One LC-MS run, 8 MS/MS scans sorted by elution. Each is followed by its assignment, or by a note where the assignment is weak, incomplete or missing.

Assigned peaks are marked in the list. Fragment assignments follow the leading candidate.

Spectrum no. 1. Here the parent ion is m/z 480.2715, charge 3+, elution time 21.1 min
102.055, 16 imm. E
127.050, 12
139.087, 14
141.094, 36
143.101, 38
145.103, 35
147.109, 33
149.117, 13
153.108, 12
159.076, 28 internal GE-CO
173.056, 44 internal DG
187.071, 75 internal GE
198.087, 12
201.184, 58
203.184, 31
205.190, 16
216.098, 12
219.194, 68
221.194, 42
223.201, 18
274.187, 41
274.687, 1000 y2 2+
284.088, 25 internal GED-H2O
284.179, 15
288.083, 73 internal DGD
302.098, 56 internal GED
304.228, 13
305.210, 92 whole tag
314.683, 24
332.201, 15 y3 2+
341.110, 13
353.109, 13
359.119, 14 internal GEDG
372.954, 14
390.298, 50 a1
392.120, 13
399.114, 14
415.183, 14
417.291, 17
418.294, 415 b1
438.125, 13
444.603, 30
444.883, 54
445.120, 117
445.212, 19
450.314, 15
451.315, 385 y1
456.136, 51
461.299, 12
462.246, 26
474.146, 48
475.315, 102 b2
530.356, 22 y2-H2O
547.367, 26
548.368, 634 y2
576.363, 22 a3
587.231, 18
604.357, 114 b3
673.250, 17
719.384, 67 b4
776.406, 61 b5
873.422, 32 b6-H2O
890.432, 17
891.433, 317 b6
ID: (itraq8)-IGEDGDPK(itraq8)
Posterior probability: 99%

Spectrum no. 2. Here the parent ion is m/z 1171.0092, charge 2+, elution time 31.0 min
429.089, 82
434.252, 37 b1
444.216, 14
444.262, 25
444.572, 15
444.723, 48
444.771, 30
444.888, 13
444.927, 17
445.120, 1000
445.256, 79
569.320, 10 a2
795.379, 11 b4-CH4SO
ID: (itraq8)-EYM(ox)DAC(cam)GEANSQSFQQR
Posterior probability: 60%
Alternative assignments: something unlisted 40%

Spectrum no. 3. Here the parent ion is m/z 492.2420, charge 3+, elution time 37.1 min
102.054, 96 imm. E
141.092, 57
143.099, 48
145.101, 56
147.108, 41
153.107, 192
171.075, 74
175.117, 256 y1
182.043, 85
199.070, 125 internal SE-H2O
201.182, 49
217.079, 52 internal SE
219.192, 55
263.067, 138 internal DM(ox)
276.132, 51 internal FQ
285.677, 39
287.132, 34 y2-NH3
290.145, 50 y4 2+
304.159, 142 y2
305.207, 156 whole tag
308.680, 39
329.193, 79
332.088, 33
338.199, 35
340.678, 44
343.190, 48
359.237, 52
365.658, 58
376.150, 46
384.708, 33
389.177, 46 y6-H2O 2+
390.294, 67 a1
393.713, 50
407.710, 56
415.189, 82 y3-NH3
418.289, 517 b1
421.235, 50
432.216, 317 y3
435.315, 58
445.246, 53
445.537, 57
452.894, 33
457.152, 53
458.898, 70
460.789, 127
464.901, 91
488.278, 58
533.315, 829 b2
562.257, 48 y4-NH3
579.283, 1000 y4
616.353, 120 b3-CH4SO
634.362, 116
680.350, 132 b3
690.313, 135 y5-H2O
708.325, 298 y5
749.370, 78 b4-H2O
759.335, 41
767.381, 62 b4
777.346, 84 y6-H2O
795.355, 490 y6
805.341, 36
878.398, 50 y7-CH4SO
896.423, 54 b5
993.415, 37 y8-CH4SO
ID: (itraq8)-LDM(ox)SEFQER
Posterior probability: 99%

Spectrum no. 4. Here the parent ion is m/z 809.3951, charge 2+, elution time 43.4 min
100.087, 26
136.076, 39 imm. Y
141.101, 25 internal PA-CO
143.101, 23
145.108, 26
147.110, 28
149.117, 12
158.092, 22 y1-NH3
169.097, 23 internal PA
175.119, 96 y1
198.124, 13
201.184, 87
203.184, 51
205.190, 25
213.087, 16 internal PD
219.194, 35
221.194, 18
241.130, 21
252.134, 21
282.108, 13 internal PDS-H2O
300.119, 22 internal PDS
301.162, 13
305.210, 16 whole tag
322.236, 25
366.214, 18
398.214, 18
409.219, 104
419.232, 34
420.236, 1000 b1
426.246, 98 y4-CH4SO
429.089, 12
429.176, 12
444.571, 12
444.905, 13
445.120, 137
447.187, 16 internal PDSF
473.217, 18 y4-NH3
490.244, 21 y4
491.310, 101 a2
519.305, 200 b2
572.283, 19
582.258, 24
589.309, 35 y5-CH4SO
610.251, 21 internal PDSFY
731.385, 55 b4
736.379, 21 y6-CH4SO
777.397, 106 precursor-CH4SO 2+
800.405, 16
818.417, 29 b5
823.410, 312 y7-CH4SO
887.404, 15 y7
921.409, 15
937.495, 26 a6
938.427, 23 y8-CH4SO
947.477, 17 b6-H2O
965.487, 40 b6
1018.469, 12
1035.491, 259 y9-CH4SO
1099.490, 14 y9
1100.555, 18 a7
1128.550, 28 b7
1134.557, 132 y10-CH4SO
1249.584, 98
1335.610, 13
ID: (itraq8)-DVPDSFYPAM(ox)R
Posterior probability: 99%

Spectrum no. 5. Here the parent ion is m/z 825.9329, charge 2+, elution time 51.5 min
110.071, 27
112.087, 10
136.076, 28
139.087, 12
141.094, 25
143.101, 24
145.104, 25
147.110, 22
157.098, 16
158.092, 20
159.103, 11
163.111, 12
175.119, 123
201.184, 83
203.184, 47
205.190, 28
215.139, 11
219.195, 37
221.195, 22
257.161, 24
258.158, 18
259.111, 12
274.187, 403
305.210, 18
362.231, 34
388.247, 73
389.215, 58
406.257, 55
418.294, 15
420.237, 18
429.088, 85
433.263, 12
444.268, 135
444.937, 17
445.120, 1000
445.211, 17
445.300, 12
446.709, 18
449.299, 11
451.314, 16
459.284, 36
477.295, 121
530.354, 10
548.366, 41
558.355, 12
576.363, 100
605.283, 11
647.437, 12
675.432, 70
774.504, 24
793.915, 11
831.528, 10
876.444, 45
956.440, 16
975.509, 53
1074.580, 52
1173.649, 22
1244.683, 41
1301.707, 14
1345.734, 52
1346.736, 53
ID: unassigned

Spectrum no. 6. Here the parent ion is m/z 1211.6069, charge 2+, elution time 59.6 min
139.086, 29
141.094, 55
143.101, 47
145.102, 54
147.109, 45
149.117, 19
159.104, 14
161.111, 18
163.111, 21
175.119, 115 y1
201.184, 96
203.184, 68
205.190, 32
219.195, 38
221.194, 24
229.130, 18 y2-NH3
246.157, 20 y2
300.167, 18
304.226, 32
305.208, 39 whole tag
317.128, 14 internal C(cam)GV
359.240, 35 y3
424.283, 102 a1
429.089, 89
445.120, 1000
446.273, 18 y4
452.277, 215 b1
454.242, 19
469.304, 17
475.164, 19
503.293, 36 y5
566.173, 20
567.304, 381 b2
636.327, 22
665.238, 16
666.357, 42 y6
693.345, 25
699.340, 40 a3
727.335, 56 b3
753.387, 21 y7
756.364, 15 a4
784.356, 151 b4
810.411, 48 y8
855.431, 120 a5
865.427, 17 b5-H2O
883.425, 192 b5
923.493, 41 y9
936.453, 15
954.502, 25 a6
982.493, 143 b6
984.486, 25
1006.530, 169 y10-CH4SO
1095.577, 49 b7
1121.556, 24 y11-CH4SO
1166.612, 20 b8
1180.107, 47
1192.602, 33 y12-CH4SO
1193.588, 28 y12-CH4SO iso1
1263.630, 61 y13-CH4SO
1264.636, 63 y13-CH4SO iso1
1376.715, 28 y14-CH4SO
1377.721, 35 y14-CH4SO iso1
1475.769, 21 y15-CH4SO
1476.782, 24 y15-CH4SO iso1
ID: (itraq8)-FDC(cam)GVVIAADM(ox)LGSYGSLAR
Posterior probability: 99%

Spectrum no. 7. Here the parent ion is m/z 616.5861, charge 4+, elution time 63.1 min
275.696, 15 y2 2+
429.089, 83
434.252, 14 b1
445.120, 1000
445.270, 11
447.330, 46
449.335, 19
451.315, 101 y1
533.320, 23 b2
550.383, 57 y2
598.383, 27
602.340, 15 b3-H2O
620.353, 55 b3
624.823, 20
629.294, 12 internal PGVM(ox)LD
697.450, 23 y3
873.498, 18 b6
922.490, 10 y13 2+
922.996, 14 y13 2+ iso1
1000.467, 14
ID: (itraq8)-EVSPGVM(ox)LDIEEFFVK(itraq8)
Posterior probability: 90%

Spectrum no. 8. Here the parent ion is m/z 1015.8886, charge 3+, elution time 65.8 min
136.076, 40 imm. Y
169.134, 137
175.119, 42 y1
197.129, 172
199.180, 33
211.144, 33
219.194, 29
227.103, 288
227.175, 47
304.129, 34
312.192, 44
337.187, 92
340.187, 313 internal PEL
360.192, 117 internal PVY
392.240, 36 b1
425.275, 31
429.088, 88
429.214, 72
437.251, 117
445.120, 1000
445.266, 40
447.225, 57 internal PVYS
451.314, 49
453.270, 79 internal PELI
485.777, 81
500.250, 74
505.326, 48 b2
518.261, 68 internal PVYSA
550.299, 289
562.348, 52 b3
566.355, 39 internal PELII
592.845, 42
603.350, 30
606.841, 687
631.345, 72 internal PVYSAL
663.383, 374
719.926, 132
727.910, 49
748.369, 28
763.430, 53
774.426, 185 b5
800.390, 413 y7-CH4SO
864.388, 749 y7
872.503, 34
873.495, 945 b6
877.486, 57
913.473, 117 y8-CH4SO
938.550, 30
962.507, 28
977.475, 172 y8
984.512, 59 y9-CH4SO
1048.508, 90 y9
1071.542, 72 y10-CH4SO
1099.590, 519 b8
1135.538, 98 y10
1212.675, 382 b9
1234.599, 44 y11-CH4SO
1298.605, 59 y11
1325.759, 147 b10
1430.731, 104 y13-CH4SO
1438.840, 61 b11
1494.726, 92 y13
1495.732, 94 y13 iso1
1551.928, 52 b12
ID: (itraq8)-SLGPDVPELIILPVYSALPSEM(ox)QTR
Posterior probability: 99%

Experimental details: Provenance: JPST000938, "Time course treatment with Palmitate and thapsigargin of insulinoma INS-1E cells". Material from Rattus rattus was analysed. Sample conditions: material: INS-1E insulinoma cells; strain: INS-1E. Proteolysis: trypsin. Note that the data were acquired on LTQ Orbitrap Velos with HCD fragmentation.